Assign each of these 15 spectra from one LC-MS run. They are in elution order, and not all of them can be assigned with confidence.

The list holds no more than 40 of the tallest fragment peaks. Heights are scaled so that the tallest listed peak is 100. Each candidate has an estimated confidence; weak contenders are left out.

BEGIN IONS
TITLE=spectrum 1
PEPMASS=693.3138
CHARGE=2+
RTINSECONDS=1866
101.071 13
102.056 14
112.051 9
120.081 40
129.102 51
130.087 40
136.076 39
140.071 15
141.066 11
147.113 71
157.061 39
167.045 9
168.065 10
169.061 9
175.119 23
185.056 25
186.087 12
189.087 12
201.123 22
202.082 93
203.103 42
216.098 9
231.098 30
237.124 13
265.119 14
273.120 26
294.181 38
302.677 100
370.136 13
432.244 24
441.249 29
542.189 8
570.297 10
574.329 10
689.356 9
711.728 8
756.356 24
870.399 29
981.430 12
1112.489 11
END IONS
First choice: SNANQNGEEFFK as its M+1 isotope, probability 99%
Order not fixed by the main ion series: S1-N2, N4-Q5, G7-E8
Fragment matches: y1 (147.11), y2 (294.18), y3 (441.25), y4 (570.30), y6 (756.36), y7 (870.40), b2 (202.08), b3 (273.12), y1-H2O (129.10), y1-NH3 (130.09), y8-NH3 (981.43), b2-NH3 (185.06), b4-NH3 (370.14), internal NA (186.09), imm. Q (101.07), imm. E (102.06), imm. F (120.08)

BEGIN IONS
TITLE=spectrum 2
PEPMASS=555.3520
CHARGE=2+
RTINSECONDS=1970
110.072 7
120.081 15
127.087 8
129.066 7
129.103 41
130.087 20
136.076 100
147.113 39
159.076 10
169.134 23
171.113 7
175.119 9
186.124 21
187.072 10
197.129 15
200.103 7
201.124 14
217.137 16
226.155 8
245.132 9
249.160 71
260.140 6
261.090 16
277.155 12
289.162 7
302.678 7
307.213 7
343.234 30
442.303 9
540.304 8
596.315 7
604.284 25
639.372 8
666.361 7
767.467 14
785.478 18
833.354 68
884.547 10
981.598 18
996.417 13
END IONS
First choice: KPVTIEVPVK, probability 75%; or anything else, probability 25%
Fragment matches: y1 (147.11), y3 (343.23), y4 (442.30), y7 (785.48), y8 (884.55), y9 (981.60), b2 (226.16), b7 (767.47), y1-H2O (129.10), y1-NH3 (130.09), b3-H2O (307.21), internal PVTIE (540.30), internal PVTIEV (639.37)

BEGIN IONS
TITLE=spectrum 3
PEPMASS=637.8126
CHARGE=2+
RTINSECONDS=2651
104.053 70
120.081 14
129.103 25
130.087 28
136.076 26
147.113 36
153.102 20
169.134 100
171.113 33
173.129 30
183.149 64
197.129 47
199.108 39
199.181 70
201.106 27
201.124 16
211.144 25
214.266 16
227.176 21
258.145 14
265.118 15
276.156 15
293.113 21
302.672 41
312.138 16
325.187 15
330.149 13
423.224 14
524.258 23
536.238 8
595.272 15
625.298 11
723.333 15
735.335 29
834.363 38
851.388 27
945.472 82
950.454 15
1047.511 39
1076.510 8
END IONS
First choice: unidentified

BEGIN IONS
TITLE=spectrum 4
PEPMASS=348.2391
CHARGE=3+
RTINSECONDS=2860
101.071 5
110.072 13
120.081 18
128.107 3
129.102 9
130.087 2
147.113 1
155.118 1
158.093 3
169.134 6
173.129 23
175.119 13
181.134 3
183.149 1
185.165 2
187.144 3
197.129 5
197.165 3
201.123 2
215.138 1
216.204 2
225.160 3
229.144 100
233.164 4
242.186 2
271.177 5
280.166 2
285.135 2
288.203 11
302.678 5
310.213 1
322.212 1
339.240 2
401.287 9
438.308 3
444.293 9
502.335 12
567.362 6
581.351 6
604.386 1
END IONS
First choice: KLPVTTLLR as its M+2 isotope, probability 90%
Order not fixed by the main ion series: K1-L2
Fragment matches: y1 (175.12), y2 (288.20), y3 (401.29), y4 (502.34), b2 (242.19), b3 (339.24), b4 (438.31), y1-NH3 (158.09), y2-NH3 (271.18), b2-NH3 (225.16), b3-NH3 (322.21), internal LPV (310.21)

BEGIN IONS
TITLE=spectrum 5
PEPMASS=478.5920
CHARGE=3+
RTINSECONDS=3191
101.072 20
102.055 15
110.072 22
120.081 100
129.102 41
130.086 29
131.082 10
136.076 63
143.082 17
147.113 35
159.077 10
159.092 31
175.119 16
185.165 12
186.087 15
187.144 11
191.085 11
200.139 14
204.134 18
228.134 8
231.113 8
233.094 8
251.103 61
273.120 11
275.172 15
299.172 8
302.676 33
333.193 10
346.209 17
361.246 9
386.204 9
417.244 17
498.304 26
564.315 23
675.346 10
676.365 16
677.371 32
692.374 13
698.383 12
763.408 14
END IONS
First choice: ASNIGQVAQFAAAGK as its M+1 isotope, probability 99%
Order not fixed by the main ion series: A1-S2, G5-V7
Fragment matches: y1 (147.11), y2 (204.13), y3 (275.17), y4 (346.21), y5 (417.24), y6 (564.32), y7 (692.37), y8 (763.41), b2 (159.08), b3 (273.12), b4 (386.20), y1-H2O (129.10), y1-NH3 (130.09), y7-NH3 (675.35), a2 (131.08), internal IGQ (299.17), imm. Q (101.07), imm. F (120.08)

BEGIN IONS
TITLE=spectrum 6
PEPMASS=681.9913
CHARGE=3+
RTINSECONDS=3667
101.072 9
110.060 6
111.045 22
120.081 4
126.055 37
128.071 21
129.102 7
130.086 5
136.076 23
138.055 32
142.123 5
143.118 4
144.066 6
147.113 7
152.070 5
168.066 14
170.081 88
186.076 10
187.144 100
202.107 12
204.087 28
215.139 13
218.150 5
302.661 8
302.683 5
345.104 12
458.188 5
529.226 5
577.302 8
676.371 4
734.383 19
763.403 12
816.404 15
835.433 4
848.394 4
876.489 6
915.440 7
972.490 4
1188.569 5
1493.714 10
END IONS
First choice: VHGYDLYESYPMGQEVR as its M+1 isotope, probability 60%; or anything else, probability 40%
Fragment matches: y7 (816.40), b7 (848.39), imm. Q (101.07), imm. Y (136.08)

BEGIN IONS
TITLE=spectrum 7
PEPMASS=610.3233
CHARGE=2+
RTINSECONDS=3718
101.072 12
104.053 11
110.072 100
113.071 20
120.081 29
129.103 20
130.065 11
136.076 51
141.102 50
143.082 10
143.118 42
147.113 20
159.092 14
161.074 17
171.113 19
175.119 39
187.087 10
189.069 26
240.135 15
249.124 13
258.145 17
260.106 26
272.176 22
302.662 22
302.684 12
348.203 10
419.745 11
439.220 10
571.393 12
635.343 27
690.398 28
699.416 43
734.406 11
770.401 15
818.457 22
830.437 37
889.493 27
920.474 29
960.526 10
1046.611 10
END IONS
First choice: GMAAAQGILTMR, probability 75%; or anything else, probability 25%
Fragment matches: y1 (175.12), y6 (690.40), y7 (818.46), y8 (889.49), y9 (960.53), b2 (189.07), b3 (260.11), a2 (161.07), imm. Q (101.07), imm. M (104.05)

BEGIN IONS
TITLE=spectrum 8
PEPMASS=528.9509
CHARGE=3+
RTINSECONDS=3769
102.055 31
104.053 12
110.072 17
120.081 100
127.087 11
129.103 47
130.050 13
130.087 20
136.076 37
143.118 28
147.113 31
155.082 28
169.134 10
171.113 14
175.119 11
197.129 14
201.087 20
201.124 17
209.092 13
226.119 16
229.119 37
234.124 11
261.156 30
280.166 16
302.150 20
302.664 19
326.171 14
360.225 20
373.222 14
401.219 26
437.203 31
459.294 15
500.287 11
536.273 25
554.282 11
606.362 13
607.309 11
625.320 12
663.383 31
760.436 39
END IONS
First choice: unknown

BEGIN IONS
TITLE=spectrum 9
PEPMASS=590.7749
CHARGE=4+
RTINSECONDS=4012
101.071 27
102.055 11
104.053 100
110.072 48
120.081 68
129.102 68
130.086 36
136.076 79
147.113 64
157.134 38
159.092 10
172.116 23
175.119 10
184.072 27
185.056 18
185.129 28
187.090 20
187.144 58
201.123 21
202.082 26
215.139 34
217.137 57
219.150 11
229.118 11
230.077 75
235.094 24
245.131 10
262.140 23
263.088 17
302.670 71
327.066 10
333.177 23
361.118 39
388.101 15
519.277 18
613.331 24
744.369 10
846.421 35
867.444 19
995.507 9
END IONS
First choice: NDMMITLDTGHFHPTESVADK as its M+1 isotope, probability 90%
Order not fixed by the main ion series: N1-D2, M4-H13, P14-E16, S17-V18
Fragment matches: y1 (147.11), y2 (262.14), y3 (333.18), y5 (519.28), y8 (846.42), b2 (230.08), b3 (361.12), y1-H2O (129.10), y1-NH3 (130.09), a2 (202.08), internal IT-CO (187.14), internal LD-CO (201.12), internal IT (215.14), internal MI-CO (217.14), internal LD (229.12), internal MM-CO (235.09), internal MI (245.13), internal MM (263.09), imm. E (102.06), imm. M (104.05), imm. H (110.07), imm. F (120.08)

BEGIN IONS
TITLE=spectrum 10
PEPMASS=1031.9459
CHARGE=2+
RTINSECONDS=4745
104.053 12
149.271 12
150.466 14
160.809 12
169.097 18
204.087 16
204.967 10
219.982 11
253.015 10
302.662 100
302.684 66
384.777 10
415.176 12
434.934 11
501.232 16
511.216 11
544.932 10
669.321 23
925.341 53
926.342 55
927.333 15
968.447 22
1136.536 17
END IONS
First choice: KEENPAPAMPAPGMGGMGGMM as its M+2 isotope, probability 60%; or anything else, probability 40%
Fragment matches: y10 (925.34), b4 (501.23), b6 (669.32), b9 (968.45), b11 (1136.54), imm. M (104.05), y10 M+1 (926.34)

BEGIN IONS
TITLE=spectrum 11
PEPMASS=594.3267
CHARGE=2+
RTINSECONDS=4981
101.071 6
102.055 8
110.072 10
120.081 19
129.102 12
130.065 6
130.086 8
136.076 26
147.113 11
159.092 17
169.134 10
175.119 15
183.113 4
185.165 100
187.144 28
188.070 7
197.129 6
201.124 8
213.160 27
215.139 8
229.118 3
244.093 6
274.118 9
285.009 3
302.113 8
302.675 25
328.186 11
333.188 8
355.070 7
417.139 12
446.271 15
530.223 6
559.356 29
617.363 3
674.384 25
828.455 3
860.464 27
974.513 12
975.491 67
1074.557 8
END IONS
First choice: no peptide assigned

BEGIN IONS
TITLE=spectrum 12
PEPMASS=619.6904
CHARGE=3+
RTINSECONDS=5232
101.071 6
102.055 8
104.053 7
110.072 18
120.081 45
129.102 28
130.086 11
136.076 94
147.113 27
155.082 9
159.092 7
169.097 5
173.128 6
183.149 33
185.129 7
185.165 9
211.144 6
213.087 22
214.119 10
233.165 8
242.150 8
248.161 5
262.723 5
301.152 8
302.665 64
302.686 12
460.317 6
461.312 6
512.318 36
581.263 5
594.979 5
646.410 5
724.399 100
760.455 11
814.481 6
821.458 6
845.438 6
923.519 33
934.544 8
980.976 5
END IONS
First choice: RE[Methyl]VLPDPLYNSVLVTK, probability 45%; or R[Methyl]EVLPDPLYNSVLVTK, probability 45%; or anything else, probability 10%
The peaks do not settle the modification site.
Fragment matches for the leading candidate: y1 (147.11), y2 (248.16), y4 (460.32), y6 (646.41), y7 (760.46), y8 (923.52), b4 (512.32), b6 (724.40), b7 (821.46), b8 (934.54), y1-H2O (129.10), y1-NH3 (130.09), internal LP-CO (183.15), internal LP (211.14), internal PD (213.09), internal NSV (301.15), imm. Y (136.08)

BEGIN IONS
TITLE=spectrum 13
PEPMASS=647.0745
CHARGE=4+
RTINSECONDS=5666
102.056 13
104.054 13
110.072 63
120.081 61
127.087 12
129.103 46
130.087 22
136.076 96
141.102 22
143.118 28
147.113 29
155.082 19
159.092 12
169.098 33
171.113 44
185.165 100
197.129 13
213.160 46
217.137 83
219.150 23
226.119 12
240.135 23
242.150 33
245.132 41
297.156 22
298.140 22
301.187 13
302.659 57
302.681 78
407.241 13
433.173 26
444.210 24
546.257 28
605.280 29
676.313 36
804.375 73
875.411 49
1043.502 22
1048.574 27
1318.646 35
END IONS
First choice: ETYGIEPAAAAVAVAAGPAAGAAAEEEK, probability 40%; or anything else, probability 60%
Fragment matches: y1 (147.11), y5 (605.28), y6 (676.31), y8 (804.38), y9 (875.41), y11 (1043.50), y1-H2O (129.10), y1-NH3 (130.09), b4-H2O (433.17), b5-H2O (546.26), a1 (102.06), internal AGP (226.12), internal PAA (240.14), internal AAV (242.15), internal AAGP (297.16), internal EPA (298.14), imm. Y (136.08)

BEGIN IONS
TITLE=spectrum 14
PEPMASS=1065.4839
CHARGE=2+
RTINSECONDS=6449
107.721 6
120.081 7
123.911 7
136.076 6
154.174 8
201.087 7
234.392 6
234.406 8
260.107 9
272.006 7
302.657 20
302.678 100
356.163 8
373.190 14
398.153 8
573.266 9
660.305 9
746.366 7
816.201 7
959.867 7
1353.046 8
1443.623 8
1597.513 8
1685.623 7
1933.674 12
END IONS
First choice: QMLAEISSMYNDLENDQK as its M+1 isotope, probability 90%
Order not fixed by the main ion series: Q1-M2, A4-E5, S7-D12, L13-K18
Fragment matches: y6 (746.37), y12 (1443.62), b2 (260.11), b3 (373.19), b5 (573.27), b3-NH3 (356.16), imm. Y (136.08)

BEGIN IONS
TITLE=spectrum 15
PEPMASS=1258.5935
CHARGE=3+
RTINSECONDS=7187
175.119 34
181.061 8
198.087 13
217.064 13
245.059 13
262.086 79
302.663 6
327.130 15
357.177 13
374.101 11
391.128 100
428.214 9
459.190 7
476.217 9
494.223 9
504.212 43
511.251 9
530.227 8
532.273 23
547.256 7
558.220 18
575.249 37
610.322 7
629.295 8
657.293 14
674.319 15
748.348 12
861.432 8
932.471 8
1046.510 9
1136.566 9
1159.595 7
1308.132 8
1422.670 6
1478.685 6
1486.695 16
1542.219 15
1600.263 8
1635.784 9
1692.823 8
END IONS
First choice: M[Oxidation]NELATQAANGTNSTTDRKAIQDEVDQLSTEIDR and a sodium ion in place of a proton (+21.982 Da), position not fixed by the fragments, probability 40%; or anything else, probability 60%
Fragment matches: y1 (175.12), y4 (532.27), y29²⁺ (1600.26), y30²⁺ (1635.78), b2 (262.09), b3 (391.13), b4 (504.21), b5 (575.25), b2-CH4SO (198.09), b2-NH3 (245.06), b3-CH4SO (327.13), b3-NH3 (374.10), b5-CH4SO (511.25), b5-NH3 (558.22), a4 (476.22), a5 (547.26), internal NEL (357.18), internal NELA (428.21)

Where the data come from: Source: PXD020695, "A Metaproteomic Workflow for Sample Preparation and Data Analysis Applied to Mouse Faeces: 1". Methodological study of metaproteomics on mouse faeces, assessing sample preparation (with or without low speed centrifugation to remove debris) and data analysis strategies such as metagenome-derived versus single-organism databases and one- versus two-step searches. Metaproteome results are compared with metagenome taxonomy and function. Sample conditions: organism: mouse gut metagenome; material: faeces. The peptides come from proteins digested with trypsin. Instrument: Q Exactive HF (fragmentation by HCD).